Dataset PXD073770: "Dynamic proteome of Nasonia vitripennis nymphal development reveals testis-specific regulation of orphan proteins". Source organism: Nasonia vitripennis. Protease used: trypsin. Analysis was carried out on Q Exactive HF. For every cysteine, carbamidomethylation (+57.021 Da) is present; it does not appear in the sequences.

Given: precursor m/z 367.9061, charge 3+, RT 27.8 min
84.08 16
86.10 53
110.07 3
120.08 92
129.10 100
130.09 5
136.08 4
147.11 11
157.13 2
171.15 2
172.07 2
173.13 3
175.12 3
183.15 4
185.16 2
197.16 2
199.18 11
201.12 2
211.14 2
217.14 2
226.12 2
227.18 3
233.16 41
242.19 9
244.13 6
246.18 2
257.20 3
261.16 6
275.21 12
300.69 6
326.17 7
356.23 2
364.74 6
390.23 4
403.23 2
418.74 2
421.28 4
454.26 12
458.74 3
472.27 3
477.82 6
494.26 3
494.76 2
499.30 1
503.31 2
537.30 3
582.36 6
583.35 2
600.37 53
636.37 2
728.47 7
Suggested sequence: FIIKPIDKK, confident
Modifications: none
Molecular formula: C54H92N12O12
Monoisotopic mass: 1100.6958 Da
Precursor error: +0.6 ppm
Intensity explained: 90%
Bond coverage: 8 of 8
Peak assignments: 84.08 -> K-NH3 immonium, 86.10 -> L/I immonium, 120.08 -> F immonium, 129.10 -> y1-H2O, 130.09 -> y1-NH3, 147.11 -> y1, 183.15 -> int(PI-CO), 199.18 -> int(II-CO), 211.14 -> int(PI), 227.18 -> int(II), 233.16 -> a2, 242.19 -> int(IK), 244.13 -> int(DK), 257.20 -> y2-H2O, 261.16 -> b2, 275.21 -> y2, 300.69 -> y5++, 326.17 -> int(PID), 356.23 -> y6-NH3++, 364.74 -> y6++, 390.23 -> y3, 421.28 -> y7++, 454.26 -> int(KPID), 477.82 -> y8++, 503.31 -> y4, 582.36 -> b5-NH3, 600.37 -> y5, 728.47 -> y6